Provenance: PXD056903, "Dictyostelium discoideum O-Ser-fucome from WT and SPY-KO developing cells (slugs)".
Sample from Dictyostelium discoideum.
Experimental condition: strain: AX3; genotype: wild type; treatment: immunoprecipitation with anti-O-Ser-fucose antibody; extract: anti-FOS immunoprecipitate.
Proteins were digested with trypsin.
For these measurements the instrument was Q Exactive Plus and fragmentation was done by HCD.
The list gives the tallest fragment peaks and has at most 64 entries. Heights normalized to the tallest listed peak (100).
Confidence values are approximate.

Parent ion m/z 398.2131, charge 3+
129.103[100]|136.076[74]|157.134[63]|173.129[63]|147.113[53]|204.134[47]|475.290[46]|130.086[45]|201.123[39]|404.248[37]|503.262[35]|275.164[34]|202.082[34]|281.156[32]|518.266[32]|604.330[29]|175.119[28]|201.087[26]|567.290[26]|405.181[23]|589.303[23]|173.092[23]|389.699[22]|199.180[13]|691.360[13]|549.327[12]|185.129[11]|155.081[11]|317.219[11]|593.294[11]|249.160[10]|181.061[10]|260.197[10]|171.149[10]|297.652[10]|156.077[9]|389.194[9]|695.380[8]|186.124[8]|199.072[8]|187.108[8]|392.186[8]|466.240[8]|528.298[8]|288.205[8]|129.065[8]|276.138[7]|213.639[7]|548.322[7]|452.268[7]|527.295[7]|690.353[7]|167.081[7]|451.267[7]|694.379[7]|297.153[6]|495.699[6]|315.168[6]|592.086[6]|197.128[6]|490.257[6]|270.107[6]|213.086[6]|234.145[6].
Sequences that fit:
  M(ox)KEIAEASLGK	99%
Elemental formula: C50H89N13O18S | Calculated mass: 1191.6169 Da | Error: +0.5 ppm | Share of listed intensity explained: 37% | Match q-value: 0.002
Peaks accounted for: 129.103: y1-H2O, 130.086: y1-NH3, 147.113: y1, 186.124: y2-H2O, 187.108: y2-NH3, 204.134: y2, 276.138: b2, 317.219: y3, 404.248: y4, 405.181: b3, 475.290: y5, 518.266: b4, 589.303: b5, 604.330: y6